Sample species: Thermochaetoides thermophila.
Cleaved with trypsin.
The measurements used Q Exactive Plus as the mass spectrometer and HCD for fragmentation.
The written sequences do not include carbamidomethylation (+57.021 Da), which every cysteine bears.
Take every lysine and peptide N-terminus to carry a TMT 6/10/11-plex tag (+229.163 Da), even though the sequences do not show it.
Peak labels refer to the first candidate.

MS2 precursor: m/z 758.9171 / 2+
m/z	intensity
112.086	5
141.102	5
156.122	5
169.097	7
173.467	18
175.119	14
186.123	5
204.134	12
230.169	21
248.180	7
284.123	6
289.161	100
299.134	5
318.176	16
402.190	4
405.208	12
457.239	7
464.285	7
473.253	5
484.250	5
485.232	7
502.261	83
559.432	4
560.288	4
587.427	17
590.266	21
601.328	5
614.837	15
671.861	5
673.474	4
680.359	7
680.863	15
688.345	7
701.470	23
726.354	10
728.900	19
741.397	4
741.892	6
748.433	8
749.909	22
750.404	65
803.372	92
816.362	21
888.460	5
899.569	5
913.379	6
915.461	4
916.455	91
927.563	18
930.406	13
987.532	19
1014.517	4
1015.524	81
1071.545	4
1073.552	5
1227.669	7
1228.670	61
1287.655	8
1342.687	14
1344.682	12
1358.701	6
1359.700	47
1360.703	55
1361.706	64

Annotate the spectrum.
mz,ion
112.086,imm. R-NH3
175.119,y1
230.169,whole tag
289.161,y3
464.285,b4 2+
559.432,a1
587.427,b1
590.266,y5
614.837,b6 2+
671.861,b8 2+
673.474,a2
701.470,b2
749.909,precursor-H2O 2+
750.404,precursor-NH3 2+
816.362,y7
899.569,a4
913.379,y8-NH3
927.563,b4
930.406,y8
1228.670,b6

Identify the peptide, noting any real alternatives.
#1 KNPEWDGGR, probability 0.99

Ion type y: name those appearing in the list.
y1, y3, y5, y7 and y8.